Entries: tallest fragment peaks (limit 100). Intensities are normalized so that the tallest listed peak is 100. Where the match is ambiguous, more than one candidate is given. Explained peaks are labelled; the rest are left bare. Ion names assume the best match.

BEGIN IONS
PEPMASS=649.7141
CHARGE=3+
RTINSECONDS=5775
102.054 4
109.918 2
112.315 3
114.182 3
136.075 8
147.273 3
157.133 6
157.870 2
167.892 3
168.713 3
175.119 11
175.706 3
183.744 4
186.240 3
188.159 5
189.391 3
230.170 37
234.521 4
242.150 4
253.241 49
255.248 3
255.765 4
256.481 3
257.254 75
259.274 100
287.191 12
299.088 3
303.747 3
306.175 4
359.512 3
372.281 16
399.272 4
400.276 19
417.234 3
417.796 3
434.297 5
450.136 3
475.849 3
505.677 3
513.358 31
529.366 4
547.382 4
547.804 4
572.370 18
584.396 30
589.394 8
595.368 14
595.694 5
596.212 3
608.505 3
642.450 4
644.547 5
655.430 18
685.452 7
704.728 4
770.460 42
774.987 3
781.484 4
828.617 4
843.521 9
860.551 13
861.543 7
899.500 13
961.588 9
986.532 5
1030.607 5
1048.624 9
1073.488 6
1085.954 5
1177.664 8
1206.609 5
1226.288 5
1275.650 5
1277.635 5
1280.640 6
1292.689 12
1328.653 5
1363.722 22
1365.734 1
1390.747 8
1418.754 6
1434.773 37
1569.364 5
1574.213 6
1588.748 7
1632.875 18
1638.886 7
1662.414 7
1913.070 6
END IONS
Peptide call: no reliable match

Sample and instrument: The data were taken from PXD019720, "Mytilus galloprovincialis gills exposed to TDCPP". Species of origin: Mytilus galloprovincialis. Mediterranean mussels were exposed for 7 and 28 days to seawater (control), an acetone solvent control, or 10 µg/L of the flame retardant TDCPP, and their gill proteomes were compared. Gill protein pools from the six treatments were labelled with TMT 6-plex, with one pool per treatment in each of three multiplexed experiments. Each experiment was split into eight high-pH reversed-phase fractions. Recorded for this sample: run type: fraction series; material: gills; mixed conditions: control, solvent control (acetone) and TDCPP 10 µg/L at 7 and 28 days; extract: high pH reversed-phase peptide fraction; fraction: fraction 6. Enzyme: trypsin. Spectra were acquired on LTQ Orbitrap Elite.